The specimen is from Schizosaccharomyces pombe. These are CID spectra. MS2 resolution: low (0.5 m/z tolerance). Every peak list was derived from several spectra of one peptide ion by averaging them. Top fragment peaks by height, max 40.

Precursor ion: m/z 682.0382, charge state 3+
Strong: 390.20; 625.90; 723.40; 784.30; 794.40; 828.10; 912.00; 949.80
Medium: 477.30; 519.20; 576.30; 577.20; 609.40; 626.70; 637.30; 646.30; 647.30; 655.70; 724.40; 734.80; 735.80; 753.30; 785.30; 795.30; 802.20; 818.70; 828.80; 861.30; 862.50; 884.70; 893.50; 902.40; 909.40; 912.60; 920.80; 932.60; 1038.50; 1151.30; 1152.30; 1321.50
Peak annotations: y5 (477.30), y6 (576.30), y7 (723.40), y8 (794.40), y9 (893.50), y13++ (646.30), y17++ (884.70), b4 (519.20), b6 (753.30), b8 (909.40), b9 (1038.50), b11++ (625.90), b13++ (734.80), b14++ (784.30), b17++ (920.80), b18++ (949.80), y13-H2O++ (637.30), b16-H2O++ (862.50), b17-H2O++ (912.00), y4 or b3 (390.20), y16++ or b15++ (828.10), y6 M+1 (577.20), y7 M+1 (724.40), y8 M+1 (795.30)
Proposed peptide: YLLEAYGVEIVAFVSSVGK
Confidence: 0.99
Next best: none found
Mods: none | Formula: C97H150N20O28 | Monoisotopic mass: 2043.0928 Da | Intensity explained: 78% | Cleavages seen: 12 of 18 | Taxon: Schizosaccharomyces pombe | Order not fixed by the main ion series: Y1-L2, L3-E4, A5-Y6, G7-V8, S15-V17